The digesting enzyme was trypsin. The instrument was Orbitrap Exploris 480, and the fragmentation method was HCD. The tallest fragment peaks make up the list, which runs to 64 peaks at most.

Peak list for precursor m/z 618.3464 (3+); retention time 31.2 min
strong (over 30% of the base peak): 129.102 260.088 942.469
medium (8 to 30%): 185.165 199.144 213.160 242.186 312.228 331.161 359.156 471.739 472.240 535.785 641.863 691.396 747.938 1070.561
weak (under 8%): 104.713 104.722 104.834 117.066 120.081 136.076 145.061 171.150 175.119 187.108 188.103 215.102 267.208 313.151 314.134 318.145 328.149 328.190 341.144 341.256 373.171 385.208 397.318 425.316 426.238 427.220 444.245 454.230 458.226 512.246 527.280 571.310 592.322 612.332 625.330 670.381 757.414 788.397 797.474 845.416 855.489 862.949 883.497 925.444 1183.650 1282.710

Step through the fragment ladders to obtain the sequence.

Converting the precursor at m/z 618.3464 (3+) to neutral mass gives 1852.017 Da.

For the y series, read from the C-terminus and start from water plus a proton (19.018):
y1 175.119: +156.101 = R
y? 512.246: +337.127 = an unresolved gap
y? 625.330: +113.084 = L/I
y? 788.397: +163.067 = Y
y? 845.416: +57.019 = G
y? 942.469: +97.053 = P
y? 1070.561: +128.092 = K
y? 1183.650: +113.089 = L/I
y? 1282.710: +99.060 = V
Step from the final y ion to the whole peptide (MH+): 570.31 = an unresolved gap

b series, read from the N-terminus, beginning at a proton (1.007):
b2 145.061: +144.054 = maybe G + S; order not shown
b3 260.088: +115.027 = D
b4 359.156: +99.068 = V
b5 472.240: +113.084 = L/I
b6 571.310: +99.070 = V
b7 670.381: +99.071 = V

Putting the steps together: <144.054>DVLVVLKPGYL<337.127>R. This is not a full sequence. Mass does not tell L from I, so L stands for either.

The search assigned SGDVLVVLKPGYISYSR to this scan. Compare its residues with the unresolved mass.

Gap 144.054 -> SG (144.053)
Gap 337.127 -> SYS (337.127)
Whole peptide: calculated 1852.009 Da, measured 1852.017.

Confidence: 0.99
Peak assignments: a2 117.07; imm Y 136.08; b2 145.06; internal VV-CO 171.15; y1 175.12; internal VL-CO 185.17; internal DV-CO 187.11; internal VV 199.14; internal VL 213.16; internal DV 215.10; internal LK 242.19; b3 260.09; internal VLV 312.23; internal PGY 318.15; a4 331.16; b4-H2O 341.14; internal VLK 341.26; b4 359.16; internal GDVL 385.21; internal LVVL 425.32; a5 444.25; b5-H2O 454.23; y8^2 471.74; b5 472.24; y4 512.25; y9^2 535.79; b6 571.31; y10^2 592.32; y5 625.33; y11^2 641.86; b7 670.38; y12^2 691.40; y13^2 747.94; y6 788.40; y14^2 797.47; y7 845.42; y16^2 883.50; y8-NH3 925.44; y8 942.47; y9 1070.56; y10 1183.65; y11 1282.71